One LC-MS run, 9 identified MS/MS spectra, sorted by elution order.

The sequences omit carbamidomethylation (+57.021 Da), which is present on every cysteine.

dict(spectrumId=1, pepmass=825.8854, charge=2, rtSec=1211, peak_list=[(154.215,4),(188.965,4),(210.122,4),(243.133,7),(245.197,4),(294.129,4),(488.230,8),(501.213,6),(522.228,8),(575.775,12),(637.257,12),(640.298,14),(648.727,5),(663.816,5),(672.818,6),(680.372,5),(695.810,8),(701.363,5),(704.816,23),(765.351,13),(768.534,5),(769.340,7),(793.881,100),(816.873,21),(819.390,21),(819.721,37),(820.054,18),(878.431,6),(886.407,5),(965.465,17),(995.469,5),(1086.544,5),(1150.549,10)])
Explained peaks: 522.228 is y_4; 637.257 is y_5; 765.351 is y_6; 878.431 is y_7; 965.465 is y_8; 1150.549 is y_10; 575.775 is y_10++; 640.298 is y_11++; 704.816 is y_12++; 769.340 is y_13++; 243.133 is b_2; 501.213 is b_4; 886.407 is b_8; 1086.544 is y_10-CH4SO; 672.818 is y_12-CH4SO++; 695.810 is y_12-H2O++; 793.881 is precursor-CH4SO++; 816.873 is precursor-H2O++
Top hit: LEEEGQSLKDEM[Oxidation]AR
Certainty: near certain, 99%
Calculated mass: 1649.7567 Da | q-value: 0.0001 | Taxon: Homo sapiens | Stretches of unproven order: G5-Q6, E11-R14

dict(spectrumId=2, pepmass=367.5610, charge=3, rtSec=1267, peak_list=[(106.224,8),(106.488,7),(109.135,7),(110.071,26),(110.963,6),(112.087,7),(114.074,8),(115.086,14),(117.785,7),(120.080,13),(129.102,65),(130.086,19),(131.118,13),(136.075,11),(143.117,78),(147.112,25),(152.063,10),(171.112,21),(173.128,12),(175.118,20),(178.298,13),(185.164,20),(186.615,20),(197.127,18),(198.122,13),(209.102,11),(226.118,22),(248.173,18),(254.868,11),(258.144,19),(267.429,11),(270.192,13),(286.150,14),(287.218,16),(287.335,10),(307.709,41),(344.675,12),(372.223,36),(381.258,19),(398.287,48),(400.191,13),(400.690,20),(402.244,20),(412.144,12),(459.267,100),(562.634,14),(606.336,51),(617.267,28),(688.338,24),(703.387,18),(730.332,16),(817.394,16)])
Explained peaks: 175.118 is y_1; 402.244 is y_3; 459.267 is y_4; 606.336 is y_5; 703.387 is y_6; 270.192 is b_2; 398.287 is b_3; 248.173 is b_4++; 286.150 is y_2-NH3; 381.258 is b_3-NH3; 112.087 is R-NH3 immonium; 120.080 is F immonium
Top hit: RLKPFGVQR
Certainty: near certain, 99%
Calculated mass: 1099.6614 Da | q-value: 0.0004 | Taxon: Homo sapiens | Stretches of unproven order: R1-L2, V7-Q8

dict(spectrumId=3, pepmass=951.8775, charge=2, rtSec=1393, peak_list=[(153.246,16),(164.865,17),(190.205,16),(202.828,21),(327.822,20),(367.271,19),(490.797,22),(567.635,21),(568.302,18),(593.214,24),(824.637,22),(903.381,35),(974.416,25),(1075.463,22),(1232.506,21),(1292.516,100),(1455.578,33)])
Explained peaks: 903.381 is y_8; 974.416 is y_9; 1075.463 is y_10; 1292.516 is y_12; 1455.578 is y_13; 593.214 is b_6-H2O
Top hit: SDSGTYGCTATSNM[Oxidation]GSYK
Certainty: very likely, 90%
Calculated mass: 1901.7408 Da | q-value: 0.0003 | Taxon: Homo sapiens | Stretches of unproven order: S1-T5, G7-C8, T11-K18

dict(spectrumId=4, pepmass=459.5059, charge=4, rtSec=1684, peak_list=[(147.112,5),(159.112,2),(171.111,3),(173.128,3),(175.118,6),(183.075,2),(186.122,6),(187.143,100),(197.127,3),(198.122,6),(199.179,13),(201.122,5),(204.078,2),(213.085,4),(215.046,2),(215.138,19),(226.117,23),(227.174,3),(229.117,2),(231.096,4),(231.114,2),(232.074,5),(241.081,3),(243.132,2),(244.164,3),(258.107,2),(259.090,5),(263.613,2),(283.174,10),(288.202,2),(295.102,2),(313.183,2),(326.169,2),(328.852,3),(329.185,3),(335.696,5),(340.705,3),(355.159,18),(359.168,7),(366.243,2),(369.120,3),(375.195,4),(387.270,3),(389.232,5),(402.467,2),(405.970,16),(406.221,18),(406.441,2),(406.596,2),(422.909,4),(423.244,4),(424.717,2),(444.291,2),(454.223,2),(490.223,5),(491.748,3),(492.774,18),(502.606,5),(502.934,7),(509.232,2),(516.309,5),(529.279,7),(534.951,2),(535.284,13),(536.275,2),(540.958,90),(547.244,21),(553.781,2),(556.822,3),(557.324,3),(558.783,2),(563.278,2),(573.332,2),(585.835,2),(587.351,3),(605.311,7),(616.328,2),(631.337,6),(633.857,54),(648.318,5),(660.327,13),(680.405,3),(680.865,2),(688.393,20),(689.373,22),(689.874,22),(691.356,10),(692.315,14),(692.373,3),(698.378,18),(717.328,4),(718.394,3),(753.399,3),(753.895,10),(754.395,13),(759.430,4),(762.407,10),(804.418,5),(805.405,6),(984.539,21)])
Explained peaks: 175.118 is y_1; 288.202 is y_2; 387.270 is y_3; 516.309 is y_4; 631.337 is y_5; 759.430 is y_6; 984.539 is y_8; 492.774 is y_8++; 328.852 is y_8+++; 556.822 is y_9++; 633.857 is y_11++; 422.909 is y_11+++; 698.378 is y_12++; 762.407 is y_13++; 540.958 is y_14+++; 405.970 is y_14++++; 215.138 is b_2; 689.373 is y_12-H2O++; 753.399 is y_13-H2O++; 753.895 is y_13-NH3++; 197.127 is b_2-H2O; 187.143 is a_2; 186.122 is int. GK; 198.122 is int. PQ-CO; 201.122 is int. EV-CO; 226.117 is int. PQ; 229.117 is int. EV; 258.107 is int. QE; 283.174 is int. PGK; 355.159 is int. PQE; 509.232 is int. PQEPG; 329.185 is y_8+++ M+1; 406.221 is y_14++++ M+1; 423.244 is y_11+++ M+1; 557.324 is y_9++ M+1; 689.874 is y_12-H2O++ M+1; 754.395 is y_13-NH3++ M+1
Top hit: TLPQEPGKPQKDEVLR
Certainty: near certain, 99%
Calculated mass: 1833.9949 Da | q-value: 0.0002 | Taxon: Homo sapiens | Stretches of unproven order: T1-L2, P6-G7, P9-Q10

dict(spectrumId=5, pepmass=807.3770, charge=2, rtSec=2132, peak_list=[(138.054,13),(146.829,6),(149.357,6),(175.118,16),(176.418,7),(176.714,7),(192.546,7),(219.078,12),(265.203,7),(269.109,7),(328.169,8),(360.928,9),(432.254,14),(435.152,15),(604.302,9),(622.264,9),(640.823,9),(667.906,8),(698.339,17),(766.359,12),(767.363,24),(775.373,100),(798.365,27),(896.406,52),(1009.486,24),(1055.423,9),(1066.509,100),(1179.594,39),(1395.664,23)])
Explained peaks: 175.118 is y_1; 432.254 is y_3; 604.302 is y_5; 767.363 is y_6; 896.406 is y_7; 1009.486 is y_8; 1066.509 is y_9; 1179.594 is y_10; 640.823 is y_11++; 1395.664 is y_12; 698.339 is y_12++; 219.078 is b_2; 435.152 is b_4; 775.373 is precursor-CH4SO++; 798.365 is precursor-H2O++
Top hit: AM[Oxidation]DTLGIEYGDKER
Certainty: near certain, 99%
Calculated mass: 1612.7403 Da | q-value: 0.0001 | Taxon: Homo sapiens | Stretches of unproven order: A1-M2, G10-D11, K12-E13

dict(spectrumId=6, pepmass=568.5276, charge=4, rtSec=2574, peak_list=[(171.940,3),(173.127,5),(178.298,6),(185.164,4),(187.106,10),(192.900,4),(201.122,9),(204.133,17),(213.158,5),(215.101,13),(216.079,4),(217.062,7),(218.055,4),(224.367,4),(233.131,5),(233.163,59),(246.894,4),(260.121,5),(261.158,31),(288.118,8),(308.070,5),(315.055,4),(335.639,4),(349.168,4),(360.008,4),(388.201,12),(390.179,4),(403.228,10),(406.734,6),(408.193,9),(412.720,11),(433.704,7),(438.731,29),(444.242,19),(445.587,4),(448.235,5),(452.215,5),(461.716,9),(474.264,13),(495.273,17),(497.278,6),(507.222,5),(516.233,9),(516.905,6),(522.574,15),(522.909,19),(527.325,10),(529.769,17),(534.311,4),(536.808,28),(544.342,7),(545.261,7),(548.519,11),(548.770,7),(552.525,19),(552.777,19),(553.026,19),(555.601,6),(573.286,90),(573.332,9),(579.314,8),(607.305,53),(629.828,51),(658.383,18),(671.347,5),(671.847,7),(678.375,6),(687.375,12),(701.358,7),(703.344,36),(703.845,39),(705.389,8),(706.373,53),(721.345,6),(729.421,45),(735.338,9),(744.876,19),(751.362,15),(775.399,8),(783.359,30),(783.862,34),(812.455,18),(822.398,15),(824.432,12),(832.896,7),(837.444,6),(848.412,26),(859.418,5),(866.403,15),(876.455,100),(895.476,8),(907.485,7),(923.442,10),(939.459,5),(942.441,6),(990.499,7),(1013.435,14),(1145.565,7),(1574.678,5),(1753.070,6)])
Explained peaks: 204.133 is y_2; 403.228 is y_4; 474.264 is y_5; 573.332 is y_6; 687.375 is y_7; 824.432 is y_8; 412.720 is y_8++; 895.476 is y_9; 448.235 is y_9++; 529.769 is y_10++; 1145.565 is y_11; 573.286 is y_11++; 629.828 is y_12++; 703.344 is y_13++; 783.359 is y_14++; 522.574 is y_14+++; 832.896 is y_15++; 555.601 is y_15+++; 444.242 is b_4; 607.305 is b_5; 706.373 is b_6; 866.403 is b_7; 433.704 is b_7++; 1013.435 is b_8; 507.222 is b_8++; 187.106 is y_2-NH3; 671.347 is y_13-CH4SO++; 751.362 is y_14-CH4SO++; 579.314 is a_5; 678.375 is a_6; 552.525 is precursor-CH4SO++++; 173.127 is int. IS-CO; 201.122 is int. IS; 308.070 is int. CM[Oxidation]; 522.909 is y_14+++ M+1; 552.777 is precursor-CH4SO++++ M+1; 553.026 is precursor-CH4SO++++ M+2; 671.847 is y_13-CH4SO++ M+1; 703.845 is y_13++ M+1; 783.862 is y_14++ M+1
Top hit: KSDIYVCM[Oxidation]ISYAHNVAAQGK
Certainty: near certain, 99%
Calculated mass: 2270.0824 Da | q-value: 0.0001 | Taxon: Homo sapiens | Stretches of unproven order: K1-I4, A17-Q18, G19-K20

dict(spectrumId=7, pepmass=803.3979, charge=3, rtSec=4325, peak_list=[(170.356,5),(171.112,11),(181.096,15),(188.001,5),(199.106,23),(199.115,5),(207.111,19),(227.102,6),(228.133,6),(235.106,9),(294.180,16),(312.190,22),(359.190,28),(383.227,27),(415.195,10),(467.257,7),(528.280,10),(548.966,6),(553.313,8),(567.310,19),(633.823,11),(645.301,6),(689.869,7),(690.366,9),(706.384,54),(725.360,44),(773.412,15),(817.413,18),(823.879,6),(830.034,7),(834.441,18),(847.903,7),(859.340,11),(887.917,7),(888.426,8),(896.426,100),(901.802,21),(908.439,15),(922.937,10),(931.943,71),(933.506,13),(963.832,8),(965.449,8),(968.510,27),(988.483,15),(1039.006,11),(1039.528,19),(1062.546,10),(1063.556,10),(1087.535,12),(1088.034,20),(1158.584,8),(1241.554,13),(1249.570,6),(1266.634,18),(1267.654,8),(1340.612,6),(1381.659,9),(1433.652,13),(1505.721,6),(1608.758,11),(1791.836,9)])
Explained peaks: 359.190 is y_3; 706.384 is y_6; 834.441 is y_7; 933.506 is y_8; 467.257 is y_8++; 1062.546 is y_9; 1266.634 is y_11; 633.823 is y_11++; 1381.659 is y_12; 847.903 is y_15++; 1791.836 is y_16; 896.426 is y_16++; 931.943 is y_17++; 988.483 is y_18++; 1039.006 is y_19++; 1087.535 is y_20++; 725.360 is y_20+++; 235.106 is b_2; 817.413 is y_7-NH3; 887.917 is y_16-NH3++; 922.937 is y_17-H2O++; 415.195 is b_4-H2O; 528.280 is b_5-H2O; 207.111 is a_2; 171.112 is int. PT-CO; 181.096 is int. PT-H2O; 199.106 is int. PT; 227.102 is int. PE; 228.133 is int. VQ; 294.180 is int. PTI-H2O; 312.190 is int. PTI; 383.227 is int. APTI; 567.310 is int. PTIAPS; 888.426 is y_16-NH3++ M+1; 1063.556 is y_9 M+1; 1088.034 is y_20++ M+1
Top hit: YAPTIAPSPEDGFEVQPLHPDK
Certainty: near certain, 99%
Calculated mass: 2407.1696 Da | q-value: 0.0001 | Taxon: Homo sapiens | Stretches of unproven order: Y1-A2, S8-E10, G12-F13, P17-H19, P20-K22

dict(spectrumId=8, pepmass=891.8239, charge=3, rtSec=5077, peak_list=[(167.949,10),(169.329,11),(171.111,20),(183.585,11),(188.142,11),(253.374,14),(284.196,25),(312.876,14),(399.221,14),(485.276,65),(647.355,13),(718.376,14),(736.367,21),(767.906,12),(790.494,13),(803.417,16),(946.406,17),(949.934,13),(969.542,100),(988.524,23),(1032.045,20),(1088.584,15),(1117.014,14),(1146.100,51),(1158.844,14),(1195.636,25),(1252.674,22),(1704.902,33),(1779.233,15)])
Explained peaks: 485.276 is y_9++; 988.524 is y_19++; 1032.045 is y_20++; 1088.584 is y_21++; 1146.100 is y_22++; 1195.636 is y_23++; 171.111 is b_2; 284.196 is b_3; 969.542 is b_10; 767.906 is b_15++; 803.417 is b_16++; 1704.902 is b_17
Top hit: AVLVDLSGTLHIEDAAVPGAQEALKR
Certainty: very likely, 90%
Calculated mass: 2672.4497 Da | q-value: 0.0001 | Taxon: Homo sapiens | Stretches of unproven order: A1-V2, G8-L10, H11-A15, P18-R26

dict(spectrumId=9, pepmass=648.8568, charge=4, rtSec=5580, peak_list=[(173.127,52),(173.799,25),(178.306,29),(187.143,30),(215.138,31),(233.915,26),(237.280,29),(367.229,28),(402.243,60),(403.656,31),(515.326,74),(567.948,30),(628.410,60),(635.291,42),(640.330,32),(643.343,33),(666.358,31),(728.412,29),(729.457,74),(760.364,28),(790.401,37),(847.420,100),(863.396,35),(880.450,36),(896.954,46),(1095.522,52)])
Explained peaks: 402.243 is y_3; 515.326 is y_4; 628.410 is y_5; 729.457 is y_6; 790.401 is b_15++; 847.420 is b_16++; 896.954 is b_17++; 187.143 is int. TL-CO; 215.138 is int. TL
Top hit: SGFTPLHIAAHYGNINVATLLLNR
Certainty: very likely, 90%
Calculated mass: 2591.3972 Da | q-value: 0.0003 | Taxon: Homo sapiens | Stretches of unproven order: S1-I15, L22-R24

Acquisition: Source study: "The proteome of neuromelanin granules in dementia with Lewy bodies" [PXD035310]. The biological material was derived from Homo sapiens. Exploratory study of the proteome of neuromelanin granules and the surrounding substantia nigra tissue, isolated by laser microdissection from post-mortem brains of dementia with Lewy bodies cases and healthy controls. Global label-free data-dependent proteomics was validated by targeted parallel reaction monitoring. Digestion was done with trypsin. The instrument was Orbitrap Fusion Lumos, and the fragmentation method was HCD.